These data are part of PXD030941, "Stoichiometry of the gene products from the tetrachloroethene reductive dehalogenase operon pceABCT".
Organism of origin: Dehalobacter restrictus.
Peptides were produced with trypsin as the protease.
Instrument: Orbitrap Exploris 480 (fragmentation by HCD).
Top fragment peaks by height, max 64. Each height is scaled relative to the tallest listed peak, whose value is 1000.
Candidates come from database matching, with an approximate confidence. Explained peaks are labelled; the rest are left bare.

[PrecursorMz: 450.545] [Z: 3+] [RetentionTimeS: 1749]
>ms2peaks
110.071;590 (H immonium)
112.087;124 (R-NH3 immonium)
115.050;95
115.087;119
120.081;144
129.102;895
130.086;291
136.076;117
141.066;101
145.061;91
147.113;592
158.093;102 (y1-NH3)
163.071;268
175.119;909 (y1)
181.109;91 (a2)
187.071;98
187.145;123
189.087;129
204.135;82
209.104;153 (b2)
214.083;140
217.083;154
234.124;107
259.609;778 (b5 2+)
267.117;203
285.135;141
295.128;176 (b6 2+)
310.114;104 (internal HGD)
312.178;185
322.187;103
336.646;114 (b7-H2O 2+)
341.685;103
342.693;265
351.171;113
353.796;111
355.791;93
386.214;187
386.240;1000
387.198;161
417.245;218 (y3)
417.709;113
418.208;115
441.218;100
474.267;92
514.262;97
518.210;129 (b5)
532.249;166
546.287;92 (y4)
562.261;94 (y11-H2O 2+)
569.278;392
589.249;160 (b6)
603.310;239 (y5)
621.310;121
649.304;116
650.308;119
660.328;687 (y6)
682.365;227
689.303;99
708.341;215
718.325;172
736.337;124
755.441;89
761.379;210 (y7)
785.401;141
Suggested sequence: HAHGDATGGEIER
ID confidence: almost certain, 99%
Modifications: none
Formula: C54H84N20O21
Intensity explained: 36%
Cleavages seen: 8 of 12
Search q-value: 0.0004
Protein's organism: Dehalobacter restrictus
Order taken from the database: H1-A2, H3-D5, I11-E12